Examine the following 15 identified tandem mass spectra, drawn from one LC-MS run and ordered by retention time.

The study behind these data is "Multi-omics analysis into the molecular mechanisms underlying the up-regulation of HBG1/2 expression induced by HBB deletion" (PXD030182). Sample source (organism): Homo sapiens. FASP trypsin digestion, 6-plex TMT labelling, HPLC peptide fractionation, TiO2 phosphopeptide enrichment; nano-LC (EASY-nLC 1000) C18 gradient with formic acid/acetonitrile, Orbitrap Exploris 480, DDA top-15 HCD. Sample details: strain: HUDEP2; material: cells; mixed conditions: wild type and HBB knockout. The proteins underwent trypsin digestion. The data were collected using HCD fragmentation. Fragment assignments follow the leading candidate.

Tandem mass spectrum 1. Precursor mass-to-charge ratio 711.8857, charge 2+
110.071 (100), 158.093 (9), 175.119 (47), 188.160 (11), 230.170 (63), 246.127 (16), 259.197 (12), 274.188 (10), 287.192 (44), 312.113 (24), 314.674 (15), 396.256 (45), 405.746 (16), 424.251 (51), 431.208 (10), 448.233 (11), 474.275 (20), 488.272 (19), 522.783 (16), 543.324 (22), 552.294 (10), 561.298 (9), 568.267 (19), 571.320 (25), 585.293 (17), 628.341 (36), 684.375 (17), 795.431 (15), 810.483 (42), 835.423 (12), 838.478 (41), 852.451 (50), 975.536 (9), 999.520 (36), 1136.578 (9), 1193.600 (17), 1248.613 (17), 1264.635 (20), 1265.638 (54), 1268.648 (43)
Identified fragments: 175.119: y1, 274.188: y2, 448.233: y3, 585.293: y4, 795.431: y6, 852.451: y7, 999.520: y8, 1136.578: y9, 287.192: b1, 424.251: b2, 571.320: b3, 628.341: b4, 838.478: b6, 975.536: b7, 488.272: b7²⁺, 158.093: y1-NH3, 431.208: y3-NH3, 568.267: y4-NH3, 835.423: y7-NH3, 259.197: a1, 396.256: a2, 543.324: a3, 810.483: a6, 312.113: internal-HC[+71.0371], 110.071: imm H, 230.170: tag ion
Peptide call: [+229.1629]-GHFGPIHC[+71.0371]VR (fairly high)
Measured neutral mass: 1421.757 Da

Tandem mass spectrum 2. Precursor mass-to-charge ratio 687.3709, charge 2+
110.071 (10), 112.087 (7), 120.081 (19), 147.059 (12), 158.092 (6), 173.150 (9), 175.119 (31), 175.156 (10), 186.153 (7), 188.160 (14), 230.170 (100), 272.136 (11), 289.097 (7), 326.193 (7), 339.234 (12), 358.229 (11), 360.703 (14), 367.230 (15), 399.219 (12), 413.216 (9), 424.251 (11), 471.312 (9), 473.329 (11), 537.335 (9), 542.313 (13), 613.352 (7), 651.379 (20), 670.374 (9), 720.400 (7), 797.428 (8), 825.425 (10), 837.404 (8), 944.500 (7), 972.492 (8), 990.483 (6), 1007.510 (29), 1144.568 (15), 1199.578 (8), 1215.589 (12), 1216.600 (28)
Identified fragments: 175.119: y1, 837.404: y6, 1007.510: y8, 367.230: b1, 424.251: b2, 537.335: b3, 651.379: b4, 326.193: b4²⁺, 825.425: b5, 413.216: b5²⁺, 972.492: b6, 158.092: y1-NH3, 272.136: y2-NH3, 990.483: y8-NH3, 339.234: a1, 797.428: a5, 944.500: a6, 110.071: imm H, 112.087: imm R-NH3, 120.081: imm F, 230.170: tag ion
Peptide call: [+229.1629]-HGINC[+71.0371]FINR (fairly high)
Measured neutral mass: 1372.727 Da

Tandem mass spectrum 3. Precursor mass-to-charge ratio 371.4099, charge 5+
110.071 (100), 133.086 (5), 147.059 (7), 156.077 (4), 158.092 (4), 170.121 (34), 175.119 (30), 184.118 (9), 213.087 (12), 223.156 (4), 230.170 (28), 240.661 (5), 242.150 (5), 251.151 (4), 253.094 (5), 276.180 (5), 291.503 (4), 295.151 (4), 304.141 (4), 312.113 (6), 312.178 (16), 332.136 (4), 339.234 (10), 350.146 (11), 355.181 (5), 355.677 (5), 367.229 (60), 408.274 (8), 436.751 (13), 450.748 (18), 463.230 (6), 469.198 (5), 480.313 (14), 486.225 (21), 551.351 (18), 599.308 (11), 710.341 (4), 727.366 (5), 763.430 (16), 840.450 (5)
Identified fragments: 175.119: y1, 312.178: y2, 486.225: y3, 599.308: y4, 727.366: y5, 840.450: y6, 367.229: b1, 184.118: b1²⁺, 480.313: b2, 240.661: b2²⁺, 551.351: b3, 276.180: b3²⁺, 763.430: b5, 450.748: b6²⁺, 158.092: y1-NH3, 295.151: y2-NH3, 469.198: y3-NH3, 710.341: y5-NH3, 355.677: y5-NH3²⁺, 339.234: a1, 213.087: internal-PD, 223.156: internal-HL-CO, 242.150: internal-LQ, 251.151: internal-HL, 253.094: internal-DH, 312.113: internal-C[+71.0371]H, 350.146: internal-PDH, 463.230: internal-PDHL, 110.071: imm H, 230.170: tag ion
Peptide call: [+229.1629]-HLAPDHLLQIC[+71.0371]HR (fairly high)
Measured neutral mass: 1852.013 Da

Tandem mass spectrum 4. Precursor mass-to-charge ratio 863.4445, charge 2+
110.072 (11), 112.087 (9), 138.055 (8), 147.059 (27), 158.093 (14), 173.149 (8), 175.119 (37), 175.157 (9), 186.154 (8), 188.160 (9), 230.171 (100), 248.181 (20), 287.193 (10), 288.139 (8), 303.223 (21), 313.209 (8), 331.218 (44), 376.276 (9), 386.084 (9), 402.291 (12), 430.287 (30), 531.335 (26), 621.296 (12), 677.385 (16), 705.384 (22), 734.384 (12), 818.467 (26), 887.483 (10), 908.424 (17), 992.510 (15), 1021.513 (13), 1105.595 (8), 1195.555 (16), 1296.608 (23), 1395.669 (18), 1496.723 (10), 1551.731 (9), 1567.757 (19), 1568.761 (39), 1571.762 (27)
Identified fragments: 175.119: y1, 621.296: y6, 734.384: y7, 908.424: y8, 1021.513: y9, 1195.555: y10, 1296.608: y11, 1395.669: y12, 331.218: b1, 430.287: b2, 531.335: b3, 705.384: b4, 818.467: b5, 992.510: b6, 1105.595: b7, 158.093: y1-NH3, 303.223: a1, 402.291: a2, 677.385: a4, 288.139: internal-C[+71.0371]L, 112.087: imm R-NH3, 230.171: tag ion
Peptide call: [+229.1629]-TVTC[+71.0371]LC[+71.0371]LSSSGQR (fairly high)
Measured neutral mass: 1724.874 Da

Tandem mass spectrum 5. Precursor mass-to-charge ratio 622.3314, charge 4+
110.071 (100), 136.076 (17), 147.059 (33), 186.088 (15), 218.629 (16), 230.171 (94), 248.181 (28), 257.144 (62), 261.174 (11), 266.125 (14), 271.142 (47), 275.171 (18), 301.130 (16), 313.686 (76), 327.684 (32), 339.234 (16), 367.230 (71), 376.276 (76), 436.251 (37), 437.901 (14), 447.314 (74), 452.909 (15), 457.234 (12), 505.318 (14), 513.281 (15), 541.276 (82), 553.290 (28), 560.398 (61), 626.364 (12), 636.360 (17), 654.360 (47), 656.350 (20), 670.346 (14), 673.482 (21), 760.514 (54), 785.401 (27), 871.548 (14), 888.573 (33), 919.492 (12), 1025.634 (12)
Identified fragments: 376.276: y1, 447.314: y2, 560.398: y3, 673.482: y4, 760.514: y5, 888.573: y6, 1025.634: y7, 367.230: b1, 541.276: b2, 271.142: b2²⁺, 654.360: b3, 327.684: b3²⁺, 785.401: b4, 457.234: b5²⁺, 871.548: y6-NH3, 339.234: a1, 513.281: a2, 626.364: a3, 186.088: internal-AN, 266.125: internal-HQ, 301.130: internal-YH, 110.071: imm H, 136.076: imm Y, 230.171: tag ion
Peptide call: [+229.1629]-HC[+71.0371]IMQANAEYHQSILAK[+229.1629] (fairly high)
Measured neutral mass: 2485.296 Da

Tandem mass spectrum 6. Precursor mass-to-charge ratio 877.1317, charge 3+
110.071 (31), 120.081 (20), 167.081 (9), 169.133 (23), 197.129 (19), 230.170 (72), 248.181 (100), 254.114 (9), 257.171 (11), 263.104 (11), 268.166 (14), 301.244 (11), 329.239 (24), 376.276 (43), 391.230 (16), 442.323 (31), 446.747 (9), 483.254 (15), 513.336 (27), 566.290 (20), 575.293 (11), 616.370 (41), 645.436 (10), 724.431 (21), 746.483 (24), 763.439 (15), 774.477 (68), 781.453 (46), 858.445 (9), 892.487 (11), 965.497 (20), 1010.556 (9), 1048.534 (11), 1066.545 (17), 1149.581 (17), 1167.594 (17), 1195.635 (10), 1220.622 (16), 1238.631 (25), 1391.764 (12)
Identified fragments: 376.276: y1, 513.336: y2, 257.171: y2²⁺, 724.431: y4, 781.453: y5, 391.230: y5²⁺, 1010.556: y7, 1195.635: y9, 1391.764: y11, 329.239: b1, 442.323: b2, 616.370: b3, 763.439: b4, 965.497: b6, 1066.545: b7, 1167.594: b8, 1238.631: b9, 892.487: y6-NH3, 446.747: y6-NH3²⁺, 1048.534: b7-H2O, 1149.581: b8-H2O, 1220.622: b9-H2O, 301.244: a1, 169.133: internal-PV-CO, 197.129: internal-PV, 263.104: internal-FD, 268.166: internal-APV, 483.254: internal-PVANT, 110.071: imm H, 120.081: imm F, 230.170: tag ion
Peptide call: [+229.1629]-VLC[+71.0371]FDSTTAPVANTQGPNHK[+229.1629] (fairly high)
Measured neutral mass: 2628.373 Da

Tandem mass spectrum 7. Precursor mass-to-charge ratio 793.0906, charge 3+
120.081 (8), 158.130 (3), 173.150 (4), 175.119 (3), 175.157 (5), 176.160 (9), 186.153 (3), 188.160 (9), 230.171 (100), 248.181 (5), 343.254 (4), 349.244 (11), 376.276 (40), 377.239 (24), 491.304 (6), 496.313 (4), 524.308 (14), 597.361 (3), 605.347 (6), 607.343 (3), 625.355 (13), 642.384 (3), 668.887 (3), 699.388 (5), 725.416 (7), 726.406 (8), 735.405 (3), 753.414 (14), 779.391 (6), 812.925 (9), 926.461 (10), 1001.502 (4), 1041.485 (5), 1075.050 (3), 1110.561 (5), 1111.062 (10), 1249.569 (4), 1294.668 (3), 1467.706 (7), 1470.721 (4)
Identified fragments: 376.276: y1, 491.304: y2, 605.347: y3, 779.391: y4, 926.461: y5, 1041.485: y6, 812.925: y9²⁺, 377.239: b1, 524.308: b2, 625.355: b3, 753.414: b4, 668.887: b7²⁺, 726.406: b8²⁺, 1001.502: b12²⁺, 607.343: b3-H2O, 735.405: b4-H2O, 349.244: a1, 496.313: a2, 597.361: a3, 725.416: a4, 699.388: internal-PEK[+229.1629]D, 120.081: imm F, 230.171: tag ion
Peptide call: [+229.1629]-FFTQPEK[+229.1629]DFC[+71.0371]NDK[+229.1629] (fairly high)
Measured neutral mass: 2376.250 Da

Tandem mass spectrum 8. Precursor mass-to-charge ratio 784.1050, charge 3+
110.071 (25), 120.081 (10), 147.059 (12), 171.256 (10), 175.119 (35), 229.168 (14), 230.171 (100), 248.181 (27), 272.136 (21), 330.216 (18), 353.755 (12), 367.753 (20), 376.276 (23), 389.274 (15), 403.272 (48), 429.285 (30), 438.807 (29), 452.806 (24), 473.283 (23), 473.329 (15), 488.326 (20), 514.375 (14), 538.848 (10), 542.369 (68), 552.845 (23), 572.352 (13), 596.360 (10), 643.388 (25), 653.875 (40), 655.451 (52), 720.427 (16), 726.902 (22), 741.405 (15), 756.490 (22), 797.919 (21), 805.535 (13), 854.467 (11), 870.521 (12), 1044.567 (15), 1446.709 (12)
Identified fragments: 175.119: y1, 473.283: y4, 572.352: y5, 643.388: y6, 870.521: y8, 1044.567: y9, 1446.709: y13, 367.753: b2²⁺, 805.535: b3, 403.272: b3²⁺, 452.806: b4²⁺, 488.326: b5²⁺, 552.845: b6²⁺, 596.360: b7²⁺, 653.875: b8²⁺, 797.919: b10²⁺, 854.467: b11²⁺, 272.136: y2-NH3, 120.081: imm F, 230.171: tag ion
Peptide call: [+229.1629]-K[+229.1629]FAVAESDC[+71.0371]NLAVALNR (fairly high)
Measured neutral mass: 2349.293 Da

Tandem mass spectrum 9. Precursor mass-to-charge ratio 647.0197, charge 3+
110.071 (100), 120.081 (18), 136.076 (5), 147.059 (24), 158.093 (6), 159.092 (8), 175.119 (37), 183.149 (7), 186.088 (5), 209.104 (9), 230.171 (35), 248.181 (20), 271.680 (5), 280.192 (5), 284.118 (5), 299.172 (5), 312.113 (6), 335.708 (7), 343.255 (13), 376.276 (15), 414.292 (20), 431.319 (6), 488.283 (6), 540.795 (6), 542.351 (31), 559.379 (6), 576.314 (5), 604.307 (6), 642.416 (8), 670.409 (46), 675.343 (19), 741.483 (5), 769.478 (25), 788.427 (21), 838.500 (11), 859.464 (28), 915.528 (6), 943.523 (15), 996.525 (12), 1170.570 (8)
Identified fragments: 175.119: y1, 604.307: y5, 675.343: y6, 788.427: y7, 859.464: y8, 996.525: y9, 1170.570: y10, 343.255: b1, 414.292: b2, 542.351: b3, 670.409: b4, 769.478: b5, 943.523: b6, 540.795: b7²⁺, 576.314: b8²⁺, 158.093: y1-NH3, 642.416: a4, 741.483: a5, 915.528: a6, 186.088: internal-AN, 209.104: internal-HA, 284.118: internal-C[+71.0371]H-CO, 299.172: internal-IAN, 312.113: internal-C[+71.0371]H, 110.071: imm H, 230.171: tag ion
Peptide call: [+229.1629]-LAQQVC[+71.0371]HAIANISDR (fairly high)
Measured neutral mass: 1938.037 Da

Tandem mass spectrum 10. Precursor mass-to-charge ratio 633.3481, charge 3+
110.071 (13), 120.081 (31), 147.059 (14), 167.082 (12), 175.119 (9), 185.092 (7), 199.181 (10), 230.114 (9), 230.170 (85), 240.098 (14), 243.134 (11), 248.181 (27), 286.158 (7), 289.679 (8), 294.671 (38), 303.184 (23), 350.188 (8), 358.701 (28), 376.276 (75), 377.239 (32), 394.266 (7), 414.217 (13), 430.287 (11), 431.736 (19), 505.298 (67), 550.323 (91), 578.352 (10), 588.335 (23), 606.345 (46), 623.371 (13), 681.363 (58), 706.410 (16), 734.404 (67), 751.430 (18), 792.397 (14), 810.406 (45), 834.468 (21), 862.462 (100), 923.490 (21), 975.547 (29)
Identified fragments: 376.276: y1, 550.323: y2, 681.363: y3, 810.406: y4, 923.490: y5, 377.239: b1, 505.298: b2, 606.345: b3, 734.404: b4, 862.462: b5, 975.547: b6, 792.397: y4-H2O, 588.335: b3-H2O, 578.352: a3, 706.410: a4, 834.468: a5, 230.114: internal-QT, 243.134: internal-LE, 120.081: imm F, 230.170: tag ion
Peptide call: [+229.1629]-FQTQQLLEMC[+71.0371]K[+229.1629] (fairly high)
Measured neutral mass: 1897.022 Da

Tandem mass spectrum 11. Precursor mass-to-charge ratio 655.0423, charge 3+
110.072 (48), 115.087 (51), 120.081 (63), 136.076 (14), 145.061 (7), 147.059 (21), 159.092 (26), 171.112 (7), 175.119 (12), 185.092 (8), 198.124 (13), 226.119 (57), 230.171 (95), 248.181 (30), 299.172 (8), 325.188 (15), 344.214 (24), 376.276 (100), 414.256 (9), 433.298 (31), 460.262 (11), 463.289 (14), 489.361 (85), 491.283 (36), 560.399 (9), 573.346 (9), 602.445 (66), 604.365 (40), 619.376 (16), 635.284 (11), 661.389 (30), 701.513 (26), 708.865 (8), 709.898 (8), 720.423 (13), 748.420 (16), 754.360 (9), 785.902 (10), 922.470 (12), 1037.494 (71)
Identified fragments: 376.276: y1, 489.361: y2, 602.445: y3, 701.513: y4, 344.214: b1, 491.283: b2, 604.365: b3, 661.389: b4, 748.420: b5, 922.470: b6, 1037.494: b7, 463.289: a2, 720.423: a5, 145.061: internal-GS, 171.112: internal-LG, 198.124: internal-PQ-CO, 226.119: internal-PQ, 325.188: internal-PQV, 120.081: imm F, 230.171: tag ion
Peptide call: [+229.1629]-NFLGSC[+71.0371]DPQVILK[+229.1629] (fairly high)
Measured neutral mass: 1962.105 Da

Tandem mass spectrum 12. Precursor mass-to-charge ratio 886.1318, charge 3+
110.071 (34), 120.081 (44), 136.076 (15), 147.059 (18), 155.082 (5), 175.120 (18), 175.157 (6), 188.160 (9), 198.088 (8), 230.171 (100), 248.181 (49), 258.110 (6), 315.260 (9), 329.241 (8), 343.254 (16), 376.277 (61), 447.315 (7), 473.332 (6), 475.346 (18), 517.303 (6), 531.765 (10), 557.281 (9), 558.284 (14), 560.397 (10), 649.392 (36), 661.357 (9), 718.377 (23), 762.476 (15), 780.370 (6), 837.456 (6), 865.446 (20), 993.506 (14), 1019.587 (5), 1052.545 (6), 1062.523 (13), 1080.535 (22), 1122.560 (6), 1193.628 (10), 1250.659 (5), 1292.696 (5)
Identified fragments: 376.277: y1, 475.346: y2, 649.392: y3, 762.476: y4, 1019.587: y6, 1250.659: y8, 343.254: b1, 517.303: b2, 661.357: b4, 718.377: b5, 865.446: b6, 993.506: b7, 1080.535: b8, 1193.628: b9, 1292.696: b10, 1062.523: b8-H2O, 315.260: a1, 837.456: a6, 1052.545: a8, 258.110: internal-QE, 120.081: imm F, 230.171: tag ion
Peptide call: [+229.1629]-LC[+71.0371]GSGFQSIVNGC[+71.0371]QEIC[+71.0371]VK[+229.1629] (fairly high)
Measured neutral mass: 2655.374 Da

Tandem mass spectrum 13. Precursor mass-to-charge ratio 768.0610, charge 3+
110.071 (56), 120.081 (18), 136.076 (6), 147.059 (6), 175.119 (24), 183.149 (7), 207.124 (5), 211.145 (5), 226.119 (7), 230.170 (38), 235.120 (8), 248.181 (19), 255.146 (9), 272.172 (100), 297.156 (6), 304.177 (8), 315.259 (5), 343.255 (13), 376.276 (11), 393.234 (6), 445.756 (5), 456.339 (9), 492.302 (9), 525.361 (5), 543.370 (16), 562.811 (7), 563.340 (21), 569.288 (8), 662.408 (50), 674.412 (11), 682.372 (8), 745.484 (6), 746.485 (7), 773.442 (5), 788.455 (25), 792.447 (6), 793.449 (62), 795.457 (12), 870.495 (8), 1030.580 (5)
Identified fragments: 175.119: y1, 272.172: y2, 343.255: b1, 456.339: b2, 543.370: b3, 674.412: b4, 788.455: b5, 1030.580: b7, 255.146: y2-NH3, 525.361: b3-H2O, 315.259: a1, 230.170: tag ion
Peptide call: [+229.1629]-LLSMNLENPSC[+71.0371]NSVLDPR (fairly high)
Measured neutral mass: 2301.161 Da

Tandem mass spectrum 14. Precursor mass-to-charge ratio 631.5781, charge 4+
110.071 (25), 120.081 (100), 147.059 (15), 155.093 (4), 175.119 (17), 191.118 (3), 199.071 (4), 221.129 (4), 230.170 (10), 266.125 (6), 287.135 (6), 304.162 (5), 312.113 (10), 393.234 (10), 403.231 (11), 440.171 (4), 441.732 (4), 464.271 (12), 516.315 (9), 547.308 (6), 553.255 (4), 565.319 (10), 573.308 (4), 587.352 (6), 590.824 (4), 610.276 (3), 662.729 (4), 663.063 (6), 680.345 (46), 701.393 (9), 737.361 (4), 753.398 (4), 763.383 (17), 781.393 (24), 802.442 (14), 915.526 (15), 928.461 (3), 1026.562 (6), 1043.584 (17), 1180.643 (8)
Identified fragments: 175.119: y1, 304.162: y2, 403.231: y3, 516.315: y4, 587.352: y5, 701.393: y6, 802.442: y7, 915.526: y8, 1043.584: y9, 1180.643: y10, 590.824: y10²⁺, 393.234: b1, 464.271: b2, 565.319: b3, 680.345: b4, 781.393: b5, 928.461: b6, 287.135: y2-NH3, 1026.562: y9-NH3, 547.308: b3-H2O, 763.383: b5-H2O, 753.398: a5, 266.125: internal-HQ, 312.113: internal-C[+71.0371]H, 440.171: internal-C[+71.0371]HQ, 553.255: internal-LC[+71.0371]HQ, 110.071: imm H, 120.081: imm F, 230.170: tag ion
Peptide call: [+229.1629]-YATDTFAGLC[+71.0371]HQLTNALVER (fairly high)
Measured neutral mass: 2522.283 Da

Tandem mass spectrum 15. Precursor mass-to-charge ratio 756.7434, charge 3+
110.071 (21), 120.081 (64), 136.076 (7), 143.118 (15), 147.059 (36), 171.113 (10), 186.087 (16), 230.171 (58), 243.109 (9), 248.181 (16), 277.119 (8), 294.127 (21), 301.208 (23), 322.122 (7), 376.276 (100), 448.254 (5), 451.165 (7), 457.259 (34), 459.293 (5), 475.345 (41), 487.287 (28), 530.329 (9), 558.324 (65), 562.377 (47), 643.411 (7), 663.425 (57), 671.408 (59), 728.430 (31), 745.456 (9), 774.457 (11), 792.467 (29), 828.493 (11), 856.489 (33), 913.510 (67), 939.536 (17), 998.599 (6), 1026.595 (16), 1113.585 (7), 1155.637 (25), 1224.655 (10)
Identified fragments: 376.276: y1, 475.345: y2, 562.377: y3, 663.425: y4, 792.467: y5, 939.536: y6, 1113.585: y7, 301.208: b1, 487.287: b2, 558.324: b3, 671.408: b4, 728.430: b5, 856.489: b6, 913.510: b7, 1026.595: b8, 1155.637: b9, 774.457: y5-H2O, 459.293: a2, 530.329: a3, 643.411: a4, 828.493: a6, 998.599: a8, 143.118: internal-LG-CO, 171.113: internal-LG, 186.087: internal-GQ, 243.109: internal-GQG, 277.119: internal-FE, 294.127: internal-C[+71.0371]F-CO, 322.122: internal-C[+71.0371]F, 451.165: internal-EC[+71.0371]F, 120.081: imm F, 230.171: tag ion
Peptide call: [+229.1629]-AWALGQGLEC[+71.0371]FETSVK[+229.1629] (fairly high)
Measured neutral mass: 2267.208 Da